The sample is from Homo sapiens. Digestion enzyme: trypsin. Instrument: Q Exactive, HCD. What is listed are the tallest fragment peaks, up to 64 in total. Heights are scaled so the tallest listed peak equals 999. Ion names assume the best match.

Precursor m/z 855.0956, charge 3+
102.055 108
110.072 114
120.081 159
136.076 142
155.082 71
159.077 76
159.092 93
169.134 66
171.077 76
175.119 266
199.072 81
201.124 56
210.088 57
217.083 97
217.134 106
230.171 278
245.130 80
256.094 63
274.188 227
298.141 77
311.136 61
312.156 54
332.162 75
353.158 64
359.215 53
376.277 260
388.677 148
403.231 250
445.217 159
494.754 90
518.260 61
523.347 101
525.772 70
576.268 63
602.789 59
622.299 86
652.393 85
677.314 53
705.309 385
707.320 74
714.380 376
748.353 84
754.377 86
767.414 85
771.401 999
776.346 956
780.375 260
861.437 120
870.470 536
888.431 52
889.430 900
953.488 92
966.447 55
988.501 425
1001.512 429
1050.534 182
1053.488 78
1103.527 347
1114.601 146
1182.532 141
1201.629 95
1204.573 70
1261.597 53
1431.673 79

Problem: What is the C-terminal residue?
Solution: Arginine, written R.

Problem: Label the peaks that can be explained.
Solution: 102.055: imm E; 155.082: GP internal; 159.077: TG internal; 175.119: y1; 199.072: DT-H2O internal; 201.124: SL internal; 217.083: DT internal; 230.171: intact tag; 245.130: LM internal; 274.188: y2; 312.156: PVD internal; 332.162: SLM internal; 359.215: b1; 403.231: y3; 518.260: y4; 576.268: b3; 677.314: a4; 705.309: b4; 714.380: y6; 748.353: a5; 754.377: y7-NH3; 771.401: y7; 776.346: b5; 861.437: a6; 870.470: y8; 889.430: b6; 988.501: b7; 1001.512: y9; 1103.527: b8; 1114.601: y10; 1201.629: y11; 1204.573: b9; 1261.597: b10; 1431.673: b12-H2O

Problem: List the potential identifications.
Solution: [TMT6plex]-EGC[Carbamidomethyl]EAIVDTGTSLMVGPVDEVR (confidence 99%)

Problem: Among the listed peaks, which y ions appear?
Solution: y1, y2, y3, y4, y6, y7, y8, y9, y10 and y11.

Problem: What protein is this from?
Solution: Cathepsin D (CTSD, P07339), residues 288 to 309.